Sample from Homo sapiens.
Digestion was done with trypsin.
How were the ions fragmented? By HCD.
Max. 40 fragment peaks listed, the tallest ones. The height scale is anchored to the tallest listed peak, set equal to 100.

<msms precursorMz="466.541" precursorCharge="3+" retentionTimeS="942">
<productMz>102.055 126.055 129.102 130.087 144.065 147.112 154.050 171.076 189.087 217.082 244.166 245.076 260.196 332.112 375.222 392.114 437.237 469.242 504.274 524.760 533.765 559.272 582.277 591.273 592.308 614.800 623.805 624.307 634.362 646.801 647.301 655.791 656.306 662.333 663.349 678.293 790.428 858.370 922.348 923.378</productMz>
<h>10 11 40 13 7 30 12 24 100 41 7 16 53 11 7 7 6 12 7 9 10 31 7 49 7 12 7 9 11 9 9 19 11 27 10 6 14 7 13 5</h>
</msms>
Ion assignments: 102.055 = Imm-E | 129.102 = y1-18 | 130.087 = y1-17 | 147.112 = y1 | 189.087 = a2 | 217.082 = b2 | 245.076 = int ED | 260.196 = y2 | 332.112 = b3 | 375.222 = y3 | 392.114 = int DEM[Oxidation] | 437.237 = y8-64(2+) | 469.242 = y8(2+) | 504.274 = y4 | 524.760 = y9-18(2+) | 533.765 = y9(2+) | 559.272 = y10-64(2+) | 582.277 = y10-18(2+) | 591.273 = y10(2+) | 655.791 = y11(2+) | 662.333 = y6 | 790.428 = y7
Match: SEDEM[Oxidation]KASEDLK
Probability: 99%
Mods: oxidation on M5 | Calculated monoisotopic mass: 1396.6028 Da | From protein: Myoglobin (MB, P02144) | Protein positions: 52-63 | Taxon: Homo sapiens